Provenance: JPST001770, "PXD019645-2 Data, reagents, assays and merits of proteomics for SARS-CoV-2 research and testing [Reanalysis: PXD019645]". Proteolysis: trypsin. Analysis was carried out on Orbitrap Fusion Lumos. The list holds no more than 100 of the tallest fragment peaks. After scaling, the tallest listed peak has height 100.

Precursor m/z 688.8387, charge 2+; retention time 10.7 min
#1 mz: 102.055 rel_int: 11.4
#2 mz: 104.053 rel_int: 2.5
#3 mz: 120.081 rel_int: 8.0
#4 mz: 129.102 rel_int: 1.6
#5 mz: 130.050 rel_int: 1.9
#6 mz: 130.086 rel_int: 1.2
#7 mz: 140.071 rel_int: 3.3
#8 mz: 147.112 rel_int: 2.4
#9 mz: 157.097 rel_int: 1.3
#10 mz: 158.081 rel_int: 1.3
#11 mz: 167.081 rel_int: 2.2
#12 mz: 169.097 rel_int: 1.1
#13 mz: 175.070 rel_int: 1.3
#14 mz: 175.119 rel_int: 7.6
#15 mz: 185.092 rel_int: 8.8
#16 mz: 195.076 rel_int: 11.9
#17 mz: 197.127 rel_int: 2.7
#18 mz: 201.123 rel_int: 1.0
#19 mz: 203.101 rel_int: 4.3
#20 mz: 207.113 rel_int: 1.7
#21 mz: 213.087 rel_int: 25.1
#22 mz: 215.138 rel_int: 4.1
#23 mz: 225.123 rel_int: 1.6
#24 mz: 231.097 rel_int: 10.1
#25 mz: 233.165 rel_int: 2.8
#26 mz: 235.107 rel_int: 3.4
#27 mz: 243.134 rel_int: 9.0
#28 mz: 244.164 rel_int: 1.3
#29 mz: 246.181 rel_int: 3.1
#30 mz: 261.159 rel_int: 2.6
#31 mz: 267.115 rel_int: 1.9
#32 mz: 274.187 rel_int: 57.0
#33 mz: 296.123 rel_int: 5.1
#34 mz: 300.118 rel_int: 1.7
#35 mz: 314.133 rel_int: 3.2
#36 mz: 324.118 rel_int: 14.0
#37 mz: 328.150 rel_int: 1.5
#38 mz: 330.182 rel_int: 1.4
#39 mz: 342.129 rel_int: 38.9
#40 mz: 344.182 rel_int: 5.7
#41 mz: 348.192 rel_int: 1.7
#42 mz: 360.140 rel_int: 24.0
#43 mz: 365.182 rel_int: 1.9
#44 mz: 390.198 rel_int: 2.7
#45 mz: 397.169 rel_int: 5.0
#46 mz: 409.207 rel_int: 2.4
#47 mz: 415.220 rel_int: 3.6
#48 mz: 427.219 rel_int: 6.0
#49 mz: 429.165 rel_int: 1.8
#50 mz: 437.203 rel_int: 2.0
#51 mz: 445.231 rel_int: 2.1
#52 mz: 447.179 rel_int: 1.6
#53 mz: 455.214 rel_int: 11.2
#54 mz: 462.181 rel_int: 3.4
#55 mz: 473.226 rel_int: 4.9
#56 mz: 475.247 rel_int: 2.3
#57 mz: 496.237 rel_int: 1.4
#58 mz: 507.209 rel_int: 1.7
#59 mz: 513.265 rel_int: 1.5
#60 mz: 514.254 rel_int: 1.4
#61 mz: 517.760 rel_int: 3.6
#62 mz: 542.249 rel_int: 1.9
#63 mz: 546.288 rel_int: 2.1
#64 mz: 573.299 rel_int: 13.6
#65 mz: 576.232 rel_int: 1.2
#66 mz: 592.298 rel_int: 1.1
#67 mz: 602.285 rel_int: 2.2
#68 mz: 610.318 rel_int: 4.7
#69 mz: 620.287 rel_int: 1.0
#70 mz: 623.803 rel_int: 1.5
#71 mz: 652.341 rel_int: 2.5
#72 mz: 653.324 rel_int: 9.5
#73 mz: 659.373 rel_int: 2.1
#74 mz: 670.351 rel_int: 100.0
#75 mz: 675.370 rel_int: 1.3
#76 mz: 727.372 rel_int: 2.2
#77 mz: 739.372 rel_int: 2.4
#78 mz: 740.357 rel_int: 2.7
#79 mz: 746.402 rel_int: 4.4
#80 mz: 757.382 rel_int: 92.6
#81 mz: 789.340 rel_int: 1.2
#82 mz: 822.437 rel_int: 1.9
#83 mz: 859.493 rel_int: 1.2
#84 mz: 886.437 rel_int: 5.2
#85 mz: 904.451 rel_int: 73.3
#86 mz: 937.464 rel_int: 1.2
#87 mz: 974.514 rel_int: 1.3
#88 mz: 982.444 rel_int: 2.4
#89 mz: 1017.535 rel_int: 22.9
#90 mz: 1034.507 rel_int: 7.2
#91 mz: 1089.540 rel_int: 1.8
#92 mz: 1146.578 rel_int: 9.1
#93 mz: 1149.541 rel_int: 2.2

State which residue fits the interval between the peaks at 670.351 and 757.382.
Gap of 87.031 observed, consistent with residue mass 87.032 for serine (S).

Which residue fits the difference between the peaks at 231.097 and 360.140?
A difference of 129.043 is observed; it matches glutamate (E), residue mass 129.043.

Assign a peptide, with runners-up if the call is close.
1) ETELFSPPSDVR, probability 0.99

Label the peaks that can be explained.
mz,ion
102.06,a1
120.08,Imm-F
157.10,SP-CO internal
167.08,SP-H2O internal
175.12,y1
185.09,SP internal
203.10,a2
207.11,FS-CO internal
213.09,b2-H2O
215.14,EL-CO internal
225.12,EL-H2O internal
231.10,b2
233.17,LF-CO internal
235.11,FS internal
243.13,EL internal
261.16,LF internal
274.19,y2
300.12,PSD internal
330.18,LFS-H2O internal
342.13,b3-H2O
344.18,TEL internal
348.19,LFS internal
360.14,b3
390.20,ELF internal
397.17,PPSD internal
445.23,a4
455.21,b4-H2O
473.23,b4
496.24,PPSDV internal
573.30,y5
592.30,a5
602.29,b5-H2O
620.29,b5
652.34,y6-H2O
653.32,y6-NH3
670.35,y6
739.37,y7-H2O
740.36,y7-NH3
757.38,y7
886.44,y8-H2O
904.45,y8
1017.54,y9
1146.58,y10

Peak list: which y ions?
y1, y2, y5, y6, y7, y8, y9 and y10.

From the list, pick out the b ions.
b2, b3, b4 and b5.

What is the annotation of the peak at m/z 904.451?
The signal at m/z 904.451 corresponds to y8, namely the last 8 residues (FSPPSDVR), charge 1+.

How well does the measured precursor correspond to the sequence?
The m/z should be 688.8383 in theory, so the error is +0.6 ppm.